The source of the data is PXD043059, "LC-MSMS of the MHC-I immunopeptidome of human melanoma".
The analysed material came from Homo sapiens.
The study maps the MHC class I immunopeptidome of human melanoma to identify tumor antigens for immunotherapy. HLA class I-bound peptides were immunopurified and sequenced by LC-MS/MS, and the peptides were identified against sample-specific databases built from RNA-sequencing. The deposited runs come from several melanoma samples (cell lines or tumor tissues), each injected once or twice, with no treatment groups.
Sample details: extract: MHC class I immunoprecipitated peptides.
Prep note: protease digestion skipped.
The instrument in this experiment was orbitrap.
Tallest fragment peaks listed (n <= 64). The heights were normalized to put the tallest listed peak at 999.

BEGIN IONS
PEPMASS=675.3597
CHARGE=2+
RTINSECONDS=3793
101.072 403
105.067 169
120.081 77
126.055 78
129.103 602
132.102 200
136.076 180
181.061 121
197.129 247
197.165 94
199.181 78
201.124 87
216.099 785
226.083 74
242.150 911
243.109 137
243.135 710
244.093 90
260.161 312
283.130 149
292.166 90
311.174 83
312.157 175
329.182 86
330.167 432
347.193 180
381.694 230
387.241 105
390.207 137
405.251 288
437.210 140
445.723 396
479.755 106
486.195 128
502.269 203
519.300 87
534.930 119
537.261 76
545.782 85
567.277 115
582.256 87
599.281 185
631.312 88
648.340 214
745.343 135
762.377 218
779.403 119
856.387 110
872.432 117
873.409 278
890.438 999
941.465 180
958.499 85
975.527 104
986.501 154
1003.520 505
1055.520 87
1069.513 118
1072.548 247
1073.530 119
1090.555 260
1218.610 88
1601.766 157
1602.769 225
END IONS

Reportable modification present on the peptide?
None to report.

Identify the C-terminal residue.
That is leucine or isoleucine (L/I).

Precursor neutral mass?
The neutral mass is 1348.705 Da, from (m/z − 1.00728) × 2.

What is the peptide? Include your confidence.
KYLNENQLSQL
Confidence in the match: near certain

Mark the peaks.
Imm-Q at 101.072 | y1 at 132.102 | Imm-Y at 136.076 | internal-LS at 201.124 | internal-SQ at 216.099 | internal-NE-H2O at 226.083 | y2-H2O at 242.150 | internal-NQ at 243.109 | y2-NH3 at 243.135 | internal-NE at 244.093 | y2 at 260.161 | b2 at 292.166 | y3-H2O at 329.182 | y3-NH3 at 330.167 | y3 at 347.193 | b6(2+) at 381.694 | b3-H2O at 387.241 | b3 at 405.251 | b7-NH3(2+) at 437.210 | b7(2+) at 445.723 | internal-NENQ at 486.195 | b8(2+) at 502.269 | b4 at 519.300 | b9-NH3(2+) at 537.261 | b9(2+) at 545.782 | b5-NH3 at 631.312 | b5 at 648.340 | b6-NH3 at 745.343 | b6 at 762.377 | b7-H2O at 872.432 | b7-NH3 at 873.409 | b7 at 890.438 | a8 at 975.527 | b8-NH3 at 986.501 | b8 at 1003.520 | b9-H2O at 1072.548 | b9-NH3 at 1073.530 | b9 at 1090.555 | b10 at 1218.610

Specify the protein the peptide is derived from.
SCL-interrupting locus protein (STIL, Q15468), residues 1070 to 1080.

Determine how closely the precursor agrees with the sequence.
Error +4.6 ppm vs. calculated m/z 675.3566.

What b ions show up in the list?
b2, b3, b4, b5, b6, b7, b8, b9 and b10.

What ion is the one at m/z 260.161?
m/z 260.161 is due to y2, that is, the last 2 residues (QL), charge 1+.